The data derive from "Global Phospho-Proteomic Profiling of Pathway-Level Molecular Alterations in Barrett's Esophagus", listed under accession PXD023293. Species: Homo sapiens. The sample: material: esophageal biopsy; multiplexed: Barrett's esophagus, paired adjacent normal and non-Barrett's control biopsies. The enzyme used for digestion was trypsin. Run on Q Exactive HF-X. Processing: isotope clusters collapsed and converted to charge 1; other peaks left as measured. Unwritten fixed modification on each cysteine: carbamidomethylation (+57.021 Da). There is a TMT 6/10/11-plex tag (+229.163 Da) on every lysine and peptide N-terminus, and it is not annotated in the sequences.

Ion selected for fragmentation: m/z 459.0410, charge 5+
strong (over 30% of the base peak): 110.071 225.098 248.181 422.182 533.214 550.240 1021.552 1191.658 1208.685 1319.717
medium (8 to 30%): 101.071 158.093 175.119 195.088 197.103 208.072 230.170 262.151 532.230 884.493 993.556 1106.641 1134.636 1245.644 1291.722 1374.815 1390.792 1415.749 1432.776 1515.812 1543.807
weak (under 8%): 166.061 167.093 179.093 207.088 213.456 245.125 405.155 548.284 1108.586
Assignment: SHPEVSIEHLGQVVQCSR
Conf.: fairly high
PTMs: only the fixed ones
Elemental formula: C94[13C]4H160N29[15N]O31S
Mass error: -0.2 ppm
Intensity explained: 37%
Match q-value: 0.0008
Protein match: Mucin-5AC (MUC5AC, P98088)
Measured neutral mass: 2290.169 Da
Residues the ladder does not order: S1-E8, L10-G11
Labelled peaks: 101.07 [Q immonium], 110.07 [H immonium], 158.09 [y1-NH3], 175.12 [y1], 230.17 [whole tag], 245.13 [y2-NH3], 262.15 [y2], 405.16 [y3-NH3], 422.18 [y3], 532.23 [y4-H2O], 533.21 [y4-NH3], 550.24 [y4], 1108.59 [b8], 1245.64 [b9], 1415.75 [b11], 1515.81 [a12], 1543.81 [b12]